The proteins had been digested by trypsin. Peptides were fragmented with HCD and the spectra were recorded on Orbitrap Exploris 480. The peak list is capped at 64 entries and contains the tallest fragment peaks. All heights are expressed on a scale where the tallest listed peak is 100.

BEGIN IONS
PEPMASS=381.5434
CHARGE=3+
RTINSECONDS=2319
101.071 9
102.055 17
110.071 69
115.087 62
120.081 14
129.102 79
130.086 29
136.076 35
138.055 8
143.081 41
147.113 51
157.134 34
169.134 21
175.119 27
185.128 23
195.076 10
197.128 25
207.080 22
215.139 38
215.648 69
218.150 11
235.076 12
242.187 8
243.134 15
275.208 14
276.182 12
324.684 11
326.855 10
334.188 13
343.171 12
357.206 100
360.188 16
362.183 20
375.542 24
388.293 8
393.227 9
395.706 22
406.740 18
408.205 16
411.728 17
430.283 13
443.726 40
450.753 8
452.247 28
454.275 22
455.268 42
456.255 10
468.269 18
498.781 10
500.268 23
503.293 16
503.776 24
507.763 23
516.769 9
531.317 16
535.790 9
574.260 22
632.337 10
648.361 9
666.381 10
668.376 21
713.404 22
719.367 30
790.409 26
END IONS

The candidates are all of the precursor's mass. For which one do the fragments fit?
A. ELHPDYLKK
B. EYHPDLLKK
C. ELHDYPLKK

ELHPDYLKK (A). b and y ions that find a matching peak: 7 for A, 3 for B and 5 for C.

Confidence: firm
Ions assigned:
* 147.113 = y1
* 275.208 = y2
* 388.293 = y3
* 276.182 = y4++
* 666.381 = y5
* 450.753 = y7++
* 243.134 = b2
* 129.102 = y1-H2O
* 130.086 = y1-NH3
* 498.781 = y8-NH3++
* 362.183 = b3-H2O
* 574.260 = b5-H2O
* 102.055 = a1
* 215.139 = a2
* 375.542 = parent-H2O+++
* 110.071 = imm H
* 136.076 = imm Y